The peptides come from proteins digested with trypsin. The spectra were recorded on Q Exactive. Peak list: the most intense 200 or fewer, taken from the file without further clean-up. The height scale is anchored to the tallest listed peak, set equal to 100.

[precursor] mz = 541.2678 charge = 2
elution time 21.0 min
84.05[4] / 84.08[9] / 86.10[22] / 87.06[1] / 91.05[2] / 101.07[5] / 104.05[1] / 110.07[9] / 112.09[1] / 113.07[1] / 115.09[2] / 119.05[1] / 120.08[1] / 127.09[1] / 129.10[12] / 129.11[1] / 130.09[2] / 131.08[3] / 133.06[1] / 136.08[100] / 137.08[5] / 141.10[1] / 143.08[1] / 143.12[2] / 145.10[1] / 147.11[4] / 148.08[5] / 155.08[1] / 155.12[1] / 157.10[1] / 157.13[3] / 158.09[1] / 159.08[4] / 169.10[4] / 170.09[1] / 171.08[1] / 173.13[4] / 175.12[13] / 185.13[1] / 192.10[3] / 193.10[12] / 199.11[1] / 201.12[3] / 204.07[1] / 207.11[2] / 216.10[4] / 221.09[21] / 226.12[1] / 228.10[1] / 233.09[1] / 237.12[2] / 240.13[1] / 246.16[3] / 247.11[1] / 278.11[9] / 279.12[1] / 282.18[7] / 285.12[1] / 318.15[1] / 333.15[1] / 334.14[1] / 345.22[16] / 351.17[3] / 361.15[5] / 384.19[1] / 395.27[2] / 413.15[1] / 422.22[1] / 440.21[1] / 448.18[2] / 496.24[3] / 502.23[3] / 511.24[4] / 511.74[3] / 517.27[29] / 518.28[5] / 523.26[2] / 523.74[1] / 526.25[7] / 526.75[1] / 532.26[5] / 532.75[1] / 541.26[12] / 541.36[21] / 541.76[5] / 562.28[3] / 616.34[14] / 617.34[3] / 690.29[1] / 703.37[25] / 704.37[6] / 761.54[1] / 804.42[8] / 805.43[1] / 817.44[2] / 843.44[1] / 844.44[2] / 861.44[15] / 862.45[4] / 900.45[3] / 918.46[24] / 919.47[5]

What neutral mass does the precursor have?
That works out to 1080.521 Da: (m/z − 1.00728) × 2.

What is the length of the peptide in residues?
11 residues.

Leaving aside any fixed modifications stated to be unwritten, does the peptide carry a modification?
No modifications to list.

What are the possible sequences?
- YGGTSVGDVAR - high

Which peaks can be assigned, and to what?
112.09 (R-NH3 immonium), 129.10 (internal VG-CO), 129.11 (R immonium), 131.08 (internal GT-CO), 136.08 (Y immonium), 137.08 (Y immonium M+1), 157.10 (internal VG), 158.09 (y1-NH3), 159.08 (internal GT), 175.12 (y1), 193.10 (a2), 216.10 (internal GGT), 221.09 (b2), 246.16 (y2), 278.11 (b3), 279.12 (b3 M+1), 345.22 (y3), 361.15 (b4-H2O), 422.22 (y9-H2O^2+), 448.18 (b5-H2O), 517.27 (y5), 518.28 (y5 M+1), 532.26 (parent-H2O^2+), 532.75 (parent-H2O^2+ M+1), 616.34 (y6), 617.34 (y6 M+1), 703.37 (y7), 704.37 (y7 M+1), 804.42 (y8), 805.43 (y8 M+1), 843.44 (y9-H2O), 861.44 (y9), 862.45 (y9 M+1), 900.45 (y10-H2O), 918.46 (y10), 919.47 (y10 M+1)

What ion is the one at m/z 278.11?
You are looking at b3 at m/z 278.11, which corresponds to the first 3 residues (YGG), charge 1+.

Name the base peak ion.
m/z 136.08: Y immonium, the immonium ion of tyrosine.

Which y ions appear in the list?
y1, y2, y3, y5, y6, y7, y8, y9 and y10.